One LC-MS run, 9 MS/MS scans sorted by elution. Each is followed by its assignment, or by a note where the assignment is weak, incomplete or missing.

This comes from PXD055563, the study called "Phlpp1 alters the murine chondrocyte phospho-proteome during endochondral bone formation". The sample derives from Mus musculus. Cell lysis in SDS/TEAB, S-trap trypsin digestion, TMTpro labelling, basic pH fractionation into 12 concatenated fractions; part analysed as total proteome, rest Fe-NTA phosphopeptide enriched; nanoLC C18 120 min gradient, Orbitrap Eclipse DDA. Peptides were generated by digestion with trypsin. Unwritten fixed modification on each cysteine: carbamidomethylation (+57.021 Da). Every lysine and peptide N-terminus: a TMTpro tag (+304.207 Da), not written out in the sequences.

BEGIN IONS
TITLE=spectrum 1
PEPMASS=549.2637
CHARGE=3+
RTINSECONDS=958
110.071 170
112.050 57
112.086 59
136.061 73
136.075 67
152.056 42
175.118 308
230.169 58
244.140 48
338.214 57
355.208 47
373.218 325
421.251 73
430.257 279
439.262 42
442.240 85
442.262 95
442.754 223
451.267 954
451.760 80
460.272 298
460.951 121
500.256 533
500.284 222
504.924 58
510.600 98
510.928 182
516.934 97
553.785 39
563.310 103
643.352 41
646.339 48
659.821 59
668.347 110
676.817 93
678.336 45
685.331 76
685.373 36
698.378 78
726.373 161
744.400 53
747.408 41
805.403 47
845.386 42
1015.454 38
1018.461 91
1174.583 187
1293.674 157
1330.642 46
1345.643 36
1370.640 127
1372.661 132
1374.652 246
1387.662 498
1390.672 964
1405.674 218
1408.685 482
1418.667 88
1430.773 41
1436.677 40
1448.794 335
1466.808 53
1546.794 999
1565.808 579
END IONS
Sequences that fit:
  GGSGYHSRS(ph)PTR (85%)
Formula: C59[13C]7H106N21[15N]2O24P; Precursor mass error: -0.1 ppm; Intensity explained: 13%
Assignments: 110.071: immonium H, 112.086: immonium R-NH3, 136.075: immonium Y, 175.118: y1, 355.208: y3-H2O, 373.218: y3, 442.240: y4-H3PO4, 553.785: b8^2+, 563.310: b4, 685.373: y6-H3PO4, 698.378: a5, 726.373: b5

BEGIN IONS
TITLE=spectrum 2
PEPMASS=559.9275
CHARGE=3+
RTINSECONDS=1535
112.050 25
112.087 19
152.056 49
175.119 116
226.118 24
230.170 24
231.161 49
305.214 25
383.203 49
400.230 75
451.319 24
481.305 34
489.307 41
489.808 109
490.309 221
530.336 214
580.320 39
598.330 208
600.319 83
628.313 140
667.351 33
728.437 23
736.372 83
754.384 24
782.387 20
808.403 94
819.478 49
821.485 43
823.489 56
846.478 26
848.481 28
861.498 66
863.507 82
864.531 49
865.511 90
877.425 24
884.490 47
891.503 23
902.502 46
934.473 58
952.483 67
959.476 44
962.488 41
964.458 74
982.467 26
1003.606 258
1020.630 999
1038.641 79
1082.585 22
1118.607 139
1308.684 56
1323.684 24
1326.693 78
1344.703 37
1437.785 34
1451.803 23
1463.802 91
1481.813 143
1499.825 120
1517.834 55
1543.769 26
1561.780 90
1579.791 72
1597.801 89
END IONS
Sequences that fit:
  RS(ph)PTSS(ph)PTPQR (85%)
  RS(ph)PTS(ph)SPTPQR (5%)
Same sequence; the site is what is uncertain.
Formula: C57[13C]7H111N19[15N]2O27P2; Precursor mass error: -0.1 ppm; Intensity explained: 25%
Assignments for the first candidate: 112.087: immonium R-NH3, 175.119: y1, 231.161: b1^2+, 305.214: intact tag, 383.203: y3-NH3, 400.230: y3, 530.336: b2-H3PO4, 580.320: y5-H2O, 598.330: y5, 600.319: a2, 628.313: b2, 667.351: y6-H3PO4, 728.437: b4-H3PO4, 754.384: y7-H3PO4, 808.403: b4-H2O, 952.483: y9-H3PO4, 982.467: b6-H3PO4

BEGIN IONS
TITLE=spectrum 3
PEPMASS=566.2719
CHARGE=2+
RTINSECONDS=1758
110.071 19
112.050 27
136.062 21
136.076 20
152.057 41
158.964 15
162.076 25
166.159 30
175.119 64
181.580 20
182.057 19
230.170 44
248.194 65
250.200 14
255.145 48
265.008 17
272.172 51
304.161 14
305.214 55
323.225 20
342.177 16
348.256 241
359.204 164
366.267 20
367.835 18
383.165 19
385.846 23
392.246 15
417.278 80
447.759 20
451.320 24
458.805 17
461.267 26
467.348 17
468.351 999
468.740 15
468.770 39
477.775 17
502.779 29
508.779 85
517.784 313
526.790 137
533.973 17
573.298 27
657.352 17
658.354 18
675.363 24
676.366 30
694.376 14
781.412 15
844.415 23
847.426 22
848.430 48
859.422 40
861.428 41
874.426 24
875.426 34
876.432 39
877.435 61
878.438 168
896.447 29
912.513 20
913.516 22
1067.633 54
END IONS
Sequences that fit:
  SS(ph)VDSPR (85%)
Formula: C37[13C]7H76N11[15N]2O19P; Precursor mass error: -0.1 ppm; Intensity explained: 13%
Assignments: 175.119: y1, 255.145: y2-NH3, 272.172: y2, 305.214: intact tag, 342.177: y3-NH3, 359.204: y3, 392.246: b1, 461.267: b2-H3PO4, 573.298: y5, 675.363: b4-H3PO4

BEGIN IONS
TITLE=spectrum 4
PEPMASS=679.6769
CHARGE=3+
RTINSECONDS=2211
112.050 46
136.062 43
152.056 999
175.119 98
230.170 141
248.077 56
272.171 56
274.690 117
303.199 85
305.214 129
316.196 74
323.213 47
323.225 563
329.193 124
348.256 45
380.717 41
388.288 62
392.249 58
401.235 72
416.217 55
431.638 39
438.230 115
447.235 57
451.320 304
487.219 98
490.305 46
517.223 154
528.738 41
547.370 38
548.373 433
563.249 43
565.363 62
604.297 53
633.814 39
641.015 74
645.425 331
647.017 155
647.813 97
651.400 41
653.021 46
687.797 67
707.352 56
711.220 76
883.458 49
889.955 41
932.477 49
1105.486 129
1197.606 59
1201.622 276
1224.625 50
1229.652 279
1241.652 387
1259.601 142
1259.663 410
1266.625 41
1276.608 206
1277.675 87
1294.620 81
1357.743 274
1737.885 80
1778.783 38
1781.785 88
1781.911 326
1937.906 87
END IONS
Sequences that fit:
  RTS(ph)EDTSSGSPPK (75%)
  RT(ph)SEDTSSGSPPK (25%)
Same sequence; the site is what is uncertain.
Assignments for the first candidate: 274.690: y2^2+, 305.214: intact tag, 316.196: b3-H3PO4^2+, 323.213: y3^2+, 380.717: b4-H3PO4^2+, 438.230: b5-H3PO4^2+, 451.320: y1, 487.219: b5^2+, 528.738: b6-H2O^2+, 548.373: y2, 604.297: b9-H3PO4^2+, 645.425: y3, 647.017: precursor-H3PO4^3+, 647.813: b10-H3PO4^2+, 687.797: b10-H2O^2+, 1294.620: b10-H3PO4

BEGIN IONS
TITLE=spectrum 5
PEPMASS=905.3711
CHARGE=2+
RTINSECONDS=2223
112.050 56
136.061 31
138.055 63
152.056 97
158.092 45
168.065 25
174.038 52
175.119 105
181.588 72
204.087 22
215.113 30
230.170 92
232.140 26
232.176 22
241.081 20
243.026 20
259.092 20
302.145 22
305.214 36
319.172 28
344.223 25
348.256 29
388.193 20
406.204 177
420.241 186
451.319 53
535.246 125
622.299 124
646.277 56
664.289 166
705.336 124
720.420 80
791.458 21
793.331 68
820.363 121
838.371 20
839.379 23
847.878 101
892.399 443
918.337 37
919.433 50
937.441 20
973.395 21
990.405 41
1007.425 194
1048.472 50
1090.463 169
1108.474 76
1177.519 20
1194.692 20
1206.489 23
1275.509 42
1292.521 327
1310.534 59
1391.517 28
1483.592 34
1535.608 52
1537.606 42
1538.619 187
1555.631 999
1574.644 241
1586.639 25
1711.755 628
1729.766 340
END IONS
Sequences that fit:
  DSDT(ph)DVEEESSGR (98%)
Formula: C61[13C]7H110N17[15N]2O36P; Precursor mass error: +0.1 ppm; Intensity explained: 43%
Assignments: 158.092: y1-NH3, 175.119: y1, 215.113: y2-NH3, 232.140: y2, 241.081: int EE-H2O, 259.092: int EE, 302.145: y3-NH3, 305.214: intact tag, 319.172: y3, 388.193: y4-H2O, 406.204: y4, 420.241: b1, 535.246: y5, 622.299: b3, 646.277: y6-H2O, 664.289: y6, 705.336: b4-H3PO4, 793.331: y7, 820.363: b5-H3PO4, 892.399: y8, 918.337: b5, 919.433: b6-H3PO4, 990.405: y9-NH3, 1007.425: y9, 1048.472: b7-H3PO4, 1090.463: y10-H3PO4, 1177.519: b8-H3PO4, 1292.521: y12-H3PO4

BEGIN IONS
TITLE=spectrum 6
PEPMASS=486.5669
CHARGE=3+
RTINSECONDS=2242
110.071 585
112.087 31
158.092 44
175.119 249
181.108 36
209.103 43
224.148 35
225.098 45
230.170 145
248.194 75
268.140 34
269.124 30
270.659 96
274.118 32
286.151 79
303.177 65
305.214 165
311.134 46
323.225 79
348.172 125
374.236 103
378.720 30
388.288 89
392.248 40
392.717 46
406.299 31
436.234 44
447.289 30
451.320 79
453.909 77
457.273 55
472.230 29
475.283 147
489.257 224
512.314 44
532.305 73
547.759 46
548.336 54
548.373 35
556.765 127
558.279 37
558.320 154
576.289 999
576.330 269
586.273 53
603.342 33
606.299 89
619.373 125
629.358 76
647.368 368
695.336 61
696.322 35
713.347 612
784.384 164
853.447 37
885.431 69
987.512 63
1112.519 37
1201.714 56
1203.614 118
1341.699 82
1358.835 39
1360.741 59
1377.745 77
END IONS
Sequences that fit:
  ST(ph)TAHSWQR (70%)
  S(ph)TTAHSWQR (25%)
Same sequence; the site is what is uncertain.
Assignments for the first candidate: 110.071: immonium H, 112.087: immonium R-NH3, 158.092: y1-NH3, 175.119: y1, 181.108: int AH-CO, 209.103: int AH, 225.098: int HS, 274.118: int SW, 286.151: y2-NH3, 303.177: y2, 305.214: intact tag, 348.172: y5-H2O^2+, 392.248: b1, 392.717: b5-H3PO4^2+, 436.234: b6-H3PO4^2+, 453.909: precursor-H3PO4^3+, 472.230: y3-NH3, 475.283: b2-H3PO4, 489.257: y3, 558.279: y4-H2O, 576.289: y4, 576.330: b3-H3PO4, 647.368: b4-H3PO4, 695.336: y5-H2O, 696.322: y5-NH3, 713.347: y5, 784.384: y6, 885.431: y7

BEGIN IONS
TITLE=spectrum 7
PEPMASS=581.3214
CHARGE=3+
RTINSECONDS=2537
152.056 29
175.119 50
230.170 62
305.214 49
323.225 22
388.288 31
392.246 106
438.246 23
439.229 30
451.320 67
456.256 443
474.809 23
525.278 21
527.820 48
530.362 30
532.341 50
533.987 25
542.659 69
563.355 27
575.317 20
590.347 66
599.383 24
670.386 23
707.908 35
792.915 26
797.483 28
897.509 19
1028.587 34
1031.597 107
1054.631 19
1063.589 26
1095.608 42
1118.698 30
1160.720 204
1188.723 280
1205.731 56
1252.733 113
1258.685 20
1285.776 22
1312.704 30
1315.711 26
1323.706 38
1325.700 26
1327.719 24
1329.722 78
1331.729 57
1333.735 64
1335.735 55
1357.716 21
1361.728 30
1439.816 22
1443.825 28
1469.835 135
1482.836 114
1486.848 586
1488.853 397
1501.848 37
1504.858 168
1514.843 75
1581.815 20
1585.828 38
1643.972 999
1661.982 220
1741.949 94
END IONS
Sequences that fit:
  SPTPKS(ph)PPSR (99%)
Formula: C61[13C]14H127N16[15N]4O24P; Precursor mass error: +0.2 ppm; Intensity explained: 26%
Assignments: 175.119: y1, 305.214: intact tag, 392.246: b1, 438.246: y4-H2O, 439.229: y4-NH3, 456.256: y4, 525.278: y5-H3PO4, 527.820: y7-H3PO4^2+, 575.317: precursor-H2O^3+, 590.347: b3, 1054.631: y7-H3PO4, 1188.723: b6-H3PO4, 1252.733: y9-H3PO4, 1285.776: b7-H3PO4, 1469.835: b9-H3PO4, 1741.949: precursor

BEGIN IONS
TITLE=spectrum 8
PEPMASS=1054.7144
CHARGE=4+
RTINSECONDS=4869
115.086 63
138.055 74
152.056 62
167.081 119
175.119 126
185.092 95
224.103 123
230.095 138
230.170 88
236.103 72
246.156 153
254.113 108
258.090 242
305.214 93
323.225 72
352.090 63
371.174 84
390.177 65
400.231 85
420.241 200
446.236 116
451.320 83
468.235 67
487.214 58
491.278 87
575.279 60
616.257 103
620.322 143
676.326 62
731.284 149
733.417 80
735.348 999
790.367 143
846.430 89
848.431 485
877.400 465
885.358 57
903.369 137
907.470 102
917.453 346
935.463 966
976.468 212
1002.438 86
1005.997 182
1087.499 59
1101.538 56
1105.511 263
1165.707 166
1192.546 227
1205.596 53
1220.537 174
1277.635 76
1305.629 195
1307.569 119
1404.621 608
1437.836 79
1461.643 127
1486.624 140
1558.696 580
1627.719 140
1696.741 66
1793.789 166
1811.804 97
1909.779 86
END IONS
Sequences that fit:
  DAEDLSPCLPSSSQEDTAVPSS(ph)PGPSDEVSNTEAEAR (90%)
  DAEDLSPCLPSSSQEDTAVPS(ph)SPGPSDEVSNTEAEAR (5%)
Same sequence; the site is what is uncertain.
Formula: C162[13C]7H269N44[15N]2O75PS; Precursor mass error: +0.0 ppm; Intensity explained: 77%
Assignments for the first candidate: 167.081: int SP-H2O, 175.119: y1, 185.092: int SP, 230.095: int PC-CO, 246.156: y2, 258.090: int PC, 305.214: intact tag, 352.090: int PSS(ph), 371.174: int PCL, 420.241: b1, 446.236: y4, 487.214: int PSSSQ, 491.278: b2, 575.279: y5, 616.257: int PSSSQE, 620.322: b3, 676.326: y6, 735.348: b4, 790.367: y7, 848.431: b5, 877.400: y8, 907.470: a6, 917.453: b6-H2O, 935.463: b6, 976.468: y9, 1087.499: y10-H2O, 1105.511: y10, 1192.546: b8, 1220.537: y11, 1277.635: a9, 1305.629: b9, 1307.569: y12, 1404.621: y13, 1461.643: y14, 1558.696: y15, 1627.719: y16-H3PO4, 1811.804: y18-H3PO4, 1909.779: y18

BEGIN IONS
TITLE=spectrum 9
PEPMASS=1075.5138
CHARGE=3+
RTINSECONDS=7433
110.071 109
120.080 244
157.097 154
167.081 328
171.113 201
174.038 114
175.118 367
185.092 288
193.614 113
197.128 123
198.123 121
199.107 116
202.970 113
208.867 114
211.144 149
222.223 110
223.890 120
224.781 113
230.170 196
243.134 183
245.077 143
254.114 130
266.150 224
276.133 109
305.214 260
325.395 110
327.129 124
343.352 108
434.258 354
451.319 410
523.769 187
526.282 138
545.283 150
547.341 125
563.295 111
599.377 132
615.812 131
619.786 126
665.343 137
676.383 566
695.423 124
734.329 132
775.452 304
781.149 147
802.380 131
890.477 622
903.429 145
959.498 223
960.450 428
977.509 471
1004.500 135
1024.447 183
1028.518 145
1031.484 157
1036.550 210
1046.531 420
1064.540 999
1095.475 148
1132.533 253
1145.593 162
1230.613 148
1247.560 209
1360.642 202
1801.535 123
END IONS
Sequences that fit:
  EIEVDSSPSVLEILDTAGT(ph)EQFASM(ox)R (30%)
  EIEVDSSPSVLEILDTAGTEQFAS(ph)M(ox)R (30%)
  EIEVDSSPS(ph)VLEILDTAGTEQFASM(ox)R (25%)
Same sequence; the site is what is uncertain.
Assignments for the first candidate: 120.080: immonium F, 175.118: y1, 305.214: intact tag, 434.258: b1, 526.282: int PSVLE, 547.341: b2, 563.295: y5-CH4SO, 676.383: b3, 775.452: b4, 890.477: b5, 959.498: b6-H2O, 977.509: b6, 1024.447: y9-H3PO4, 1036.550: a7, 1046.531: b7-H2O, 1064.540: b7, 1230.613: b9-H2O